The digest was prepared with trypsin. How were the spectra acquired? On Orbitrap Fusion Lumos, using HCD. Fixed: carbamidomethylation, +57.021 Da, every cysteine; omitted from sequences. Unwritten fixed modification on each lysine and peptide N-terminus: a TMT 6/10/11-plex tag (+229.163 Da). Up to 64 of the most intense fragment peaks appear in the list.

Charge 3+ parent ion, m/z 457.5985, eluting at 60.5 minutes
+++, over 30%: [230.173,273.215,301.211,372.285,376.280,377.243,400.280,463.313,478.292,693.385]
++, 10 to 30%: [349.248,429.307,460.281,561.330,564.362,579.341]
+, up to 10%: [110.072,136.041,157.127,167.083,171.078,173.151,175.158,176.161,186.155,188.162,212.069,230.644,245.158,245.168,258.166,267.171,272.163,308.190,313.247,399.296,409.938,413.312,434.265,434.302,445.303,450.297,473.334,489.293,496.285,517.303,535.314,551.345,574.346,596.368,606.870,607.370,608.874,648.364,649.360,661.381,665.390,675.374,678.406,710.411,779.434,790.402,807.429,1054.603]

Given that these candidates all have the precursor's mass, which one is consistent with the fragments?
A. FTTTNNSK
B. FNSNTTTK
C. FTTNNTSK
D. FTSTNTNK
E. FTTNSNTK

(C)
The matched b and y ions number 5 for A, 2 for B, 9 for C, 3 for D and 6 for E.

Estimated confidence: near certain
Labelled peaks:
m/z 230.173: tag ion
m/z 349.248: a1
m/z 376.280: y1
m/z 377.243: b1
m/z 445.303: y2-H2O
m/z 450.297: a2
m/z 460.281: b2-H2O
m/z 463.313: y2
m/z 478.292: b2
m/z 551.345: a3
m/z 561.330: b3-H2O
m/z 564.362: y3
m/z 579.341: b3
m/z 661.381: y4-NH3
m/z 665.390: a4
m/z 675.374: b4-H2O
m/z 678.406: y4
m/z 693.385: b4
m/z 779.434: a5
m/z 790.402: b5-NH3
m/z 807.429: b5